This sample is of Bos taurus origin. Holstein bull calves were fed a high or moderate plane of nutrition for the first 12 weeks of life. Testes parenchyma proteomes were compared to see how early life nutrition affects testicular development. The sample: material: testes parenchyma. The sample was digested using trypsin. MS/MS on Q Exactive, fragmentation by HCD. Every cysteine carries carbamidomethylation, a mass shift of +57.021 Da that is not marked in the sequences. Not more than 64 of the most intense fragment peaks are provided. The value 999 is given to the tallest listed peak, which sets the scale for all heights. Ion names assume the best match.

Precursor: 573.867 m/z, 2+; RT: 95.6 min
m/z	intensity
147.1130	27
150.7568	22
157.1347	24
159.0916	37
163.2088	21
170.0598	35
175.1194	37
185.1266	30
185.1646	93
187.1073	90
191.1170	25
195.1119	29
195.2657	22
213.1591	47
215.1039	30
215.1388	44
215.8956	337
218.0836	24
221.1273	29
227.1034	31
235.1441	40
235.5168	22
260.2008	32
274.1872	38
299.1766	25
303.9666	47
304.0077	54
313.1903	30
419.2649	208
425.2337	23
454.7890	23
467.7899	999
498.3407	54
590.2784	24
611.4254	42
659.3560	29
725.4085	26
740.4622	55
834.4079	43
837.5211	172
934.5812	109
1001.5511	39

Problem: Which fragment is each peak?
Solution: y1 +R 175.1194 | y4 +PLL 498.3407 | y5 +L 611.4254 | y6 +E 740.4622 | y7 +P 837.5211 | y7^2+ 419.2649 | y8 +P 934.5812 | y8^2+ 467.7899 | b2 +LV 213.1591 | a2 185.1646 | internal-PP 195.1119 | internal-PE 227.1034

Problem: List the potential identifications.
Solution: LVPPELPLLR, 0.99